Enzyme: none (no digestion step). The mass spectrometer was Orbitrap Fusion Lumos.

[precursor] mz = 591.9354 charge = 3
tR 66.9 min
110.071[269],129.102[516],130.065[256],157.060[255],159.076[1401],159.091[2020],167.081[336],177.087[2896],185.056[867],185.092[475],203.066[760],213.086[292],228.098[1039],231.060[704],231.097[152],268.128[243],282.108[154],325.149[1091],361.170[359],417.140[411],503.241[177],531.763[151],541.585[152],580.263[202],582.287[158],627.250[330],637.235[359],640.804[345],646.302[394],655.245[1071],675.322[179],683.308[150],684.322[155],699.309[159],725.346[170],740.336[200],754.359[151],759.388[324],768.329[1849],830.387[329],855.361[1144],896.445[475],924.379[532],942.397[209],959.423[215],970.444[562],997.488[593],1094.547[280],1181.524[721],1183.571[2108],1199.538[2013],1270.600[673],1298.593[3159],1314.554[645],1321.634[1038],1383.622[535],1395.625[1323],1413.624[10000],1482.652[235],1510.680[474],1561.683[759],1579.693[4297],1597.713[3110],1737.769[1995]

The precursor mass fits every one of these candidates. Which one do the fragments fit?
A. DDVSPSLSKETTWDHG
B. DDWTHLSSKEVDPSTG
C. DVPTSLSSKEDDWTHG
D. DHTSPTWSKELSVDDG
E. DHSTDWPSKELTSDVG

The peptide is DDWTHLSSKEVDPSTG (B). How many b and y ions match? 2 for A, 13 for B, 1 for C, 0 for D and 1 for E.

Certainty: 99%
Interpreted peaks: 110.071 immonium H; 159.076 y2-H2O; 159.091 immonium W; 167.081 internal PS-H2O; 177.087 y2; 185.092 internal PS; 203.066 a2; 213.086 internal DP; 231.060 b2; 361.170 y4; 417.140 b3; 627.250 a5; 637.235 b5-H2O; 640.804 b11-H2O^2; 655.245 b5; 740.336 a6; 768.329 b6; 855.361 b7; 924.379 b8-H2O; 942.397 b8; 1181.524 b10-H2O; 1199.538 b10; 1270.600 a11; 1298.593 b11; 1395.625 b12-H2O; 1413.624 b12; 1510.680 b13; 1579.693 b14-H2O; 1597.713 b14